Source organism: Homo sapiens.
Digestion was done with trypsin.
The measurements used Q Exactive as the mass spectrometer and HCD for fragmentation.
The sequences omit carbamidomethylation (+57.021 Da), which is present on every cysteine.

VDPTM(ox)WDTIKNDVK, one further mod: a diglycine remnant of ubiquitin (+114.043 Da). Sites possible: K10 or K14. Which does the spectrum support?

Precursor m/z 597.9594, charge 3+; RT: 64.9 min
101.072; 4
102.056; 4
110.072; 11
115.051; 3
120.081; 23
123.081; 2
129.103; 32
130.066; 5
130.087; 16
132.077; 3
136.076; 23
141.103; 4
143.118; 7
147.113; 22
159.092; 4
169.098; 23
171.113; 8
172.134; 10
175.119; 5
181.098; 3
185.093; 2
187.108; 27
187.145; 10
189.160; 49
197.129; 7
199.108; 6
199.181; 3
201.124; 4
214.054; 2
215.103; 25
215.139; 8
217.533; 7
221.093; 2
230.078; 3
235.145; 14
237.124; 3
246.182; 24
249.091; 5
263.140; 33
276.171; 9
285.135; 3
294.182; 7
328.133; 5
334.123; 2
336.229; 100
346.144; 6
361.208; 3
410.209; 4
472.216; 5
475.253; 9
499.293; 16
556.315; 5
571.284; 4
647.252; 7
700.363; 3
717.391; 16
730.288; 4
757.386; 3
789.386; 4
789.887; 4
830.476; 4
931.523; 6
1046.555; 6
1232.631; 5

K10 is the site: VDPTM(ox)WDTIK(gg)NDVK. A modification at K10 accounts for y1 at 147.113, y2 at 246.182 and y3 at 361.208, whereas one at K14 does not.

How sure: 0.99
Ion assignments: 147.113 y1, 246.182 y2, 361.208 y3, 475.253 y4, 717.391 y5, 830.476 y6, 931.523 y7, 1046.555 y8, 1232.631 y9, 789.386 y12²⁺, 215.103 b2, 129.103 y1-H2O, 130.087 y1-NH3, 700.363 y5-NH3, 757.386 y12-CH4SO²⁺, 187.108 a2, 328.133 int PTM(ox)-H2O, 346.144 int PTM(ox), 472.216 int K(gg)ND, 571.284 int K(gg)NDV, 647.252 int PTM(ox)WD, 159.092 imm(W), 789.887 y12²⁺ iso1